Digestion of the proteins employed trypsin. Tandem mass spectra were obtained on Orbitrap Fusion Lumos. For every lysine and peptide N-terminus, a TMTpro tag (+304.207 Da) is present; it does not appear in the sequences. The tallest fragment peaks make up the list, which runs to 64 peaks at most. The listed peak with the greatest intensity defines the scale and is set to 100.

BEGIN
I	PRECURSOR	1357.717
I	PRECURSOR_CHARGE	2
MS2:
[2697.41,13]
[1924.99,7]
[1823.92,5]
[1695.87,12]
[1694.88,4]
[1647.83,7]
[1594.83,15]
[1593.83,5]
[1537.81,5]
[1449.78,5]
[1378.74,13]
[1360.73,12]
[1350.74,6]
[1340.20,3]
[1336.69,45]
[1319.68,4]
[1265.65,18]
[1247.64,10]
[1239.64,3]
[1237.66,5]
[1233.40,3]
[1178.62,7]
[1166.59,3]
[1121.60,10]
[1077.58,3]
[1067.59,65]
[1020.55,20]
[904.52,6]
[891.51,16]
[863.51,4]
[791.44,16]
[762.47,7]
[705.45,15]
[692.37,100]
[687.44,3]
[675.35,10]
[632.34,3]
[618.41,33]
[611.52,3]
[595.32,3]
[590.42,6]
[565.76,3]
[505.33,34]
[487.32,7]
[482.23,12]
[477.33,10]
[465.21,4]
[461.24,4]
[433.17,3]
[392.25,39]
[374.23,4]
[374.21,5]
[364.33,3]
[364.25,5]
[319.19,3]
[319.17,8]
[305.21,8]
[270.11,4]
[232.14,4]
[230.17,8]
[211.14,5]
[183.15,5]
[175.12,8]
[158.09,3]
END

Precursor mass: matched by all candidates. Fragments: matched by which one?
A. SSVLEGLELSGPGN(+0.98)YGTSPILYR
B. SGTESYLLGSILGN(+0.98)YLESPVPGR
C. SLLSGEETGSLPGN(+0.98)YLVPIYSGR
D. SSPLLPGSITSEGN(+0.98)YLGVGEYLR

It is C, SLLSGEETGSLPGN(+0.98)YLVPIYSGR.

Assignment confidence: 99%
Marked peaks:
y1-NH3: 158.09
y1: 175.12
internal-LP-CO: 183.15
internal-LP: 211.14
y2: 232.14
internal-PGN(+0.98): 270.11
whole tag: 305.21
y3: 319.17
a1: 364.25
internal-PIY: 374.21
b1: 392.25
internal-PGN(+0.98)Y: 433.17
internal-PIYS: 461.24
y4-NH3: 465.21
a2: 477.33
y4: 482.23
b2-H2O: 487.32
b2: 505.33
a3: 590.42
y5: 595.32
b3: 618.41
y6-NH3: 675.35
b4-H2O: 687.44
y6: 692.37
b4: 705.45
b5: 762.47
y7: 791.44
a6: 863.51
b6: 891.51
y8: 904.52
b7: 1020.55
y9: 1067.59
b8: 1121.60
b9: 1178.62
a10: 1237.66
y11: 1239.64
b10-H2O: 1247.64
b10: 1265.65
y12: 1336.69
a11: 1350.74
b11-H2O: 1360.73
b11: 1378.74
y13: 1449.78
y15: 1593.83
b14: 1647.83
y16: 1694.88
y17: 1823.92